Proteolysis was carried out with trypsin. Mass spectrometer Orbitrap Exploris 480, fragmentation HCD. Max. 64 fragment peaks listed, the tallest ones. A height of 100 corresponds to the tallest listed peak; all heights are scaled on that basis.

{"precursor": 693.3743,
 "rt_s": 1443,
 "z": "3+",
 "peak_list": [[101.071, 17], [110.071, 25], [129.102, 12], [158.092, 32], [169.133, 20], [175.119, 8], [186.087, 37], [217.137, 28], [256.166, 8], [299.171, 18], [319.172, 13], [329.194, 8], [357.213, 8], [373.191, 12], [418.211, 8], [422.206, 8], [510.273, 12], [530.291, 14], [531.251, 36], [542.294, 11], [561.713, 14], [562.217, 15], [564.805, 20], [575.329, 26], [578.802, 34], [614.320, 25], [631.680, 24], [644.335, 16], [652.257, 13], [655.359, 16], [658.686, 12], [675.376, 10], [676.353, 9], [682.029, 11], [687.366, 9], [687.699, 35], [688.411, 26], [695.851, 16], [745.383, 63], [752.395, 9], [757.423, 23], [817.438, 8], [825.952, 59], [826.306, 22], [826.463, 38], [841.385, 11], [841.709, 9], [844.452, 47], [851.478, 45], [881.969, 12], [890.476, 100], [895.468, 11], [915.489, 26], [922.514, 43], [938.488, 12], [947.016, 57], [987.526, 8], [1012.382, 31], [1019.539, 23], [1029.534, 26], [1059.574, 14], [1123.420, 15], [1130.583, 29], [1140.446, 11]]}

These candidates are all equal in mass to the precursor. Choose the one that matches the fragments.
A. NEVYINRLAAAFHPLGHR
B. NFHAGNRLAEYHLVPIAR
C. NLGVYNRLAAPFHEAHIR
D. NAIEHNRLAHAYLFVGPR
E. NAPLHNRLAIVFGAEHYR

Option D. The number of matched b and y ions is 1 for A, 1 for B, 2 for C, 21 for D and 3 for E.

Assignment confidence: very high, 99%
Assignments:
y1 175.119
y3 329.194
y5 575.329
y6 688.411
y7 851.478
y8 922.514
y9 1059.574
y9^2+ 530.291
y13^2+ 757.423
y14^2+ 825.952
y15^2+ 890.476
y16^2+ 947.016
y16^3+ 631.680
y17^3+ 655.359
b2 186.087
b3 299.171
b7^2+ 418.211
b9 1019.539
b9^2+ 510.273
b10^2+ 578.802
b11^2+ 614.320
b12^2+ 695.851
b13^2+ 752.395
y14-NH3^2+ 817.438
b16-NH3^2+ 895.468
a2 158.092
parent-H2O^3+ 687.366
parent-NH3^3+ 687.699
immonium H 110.071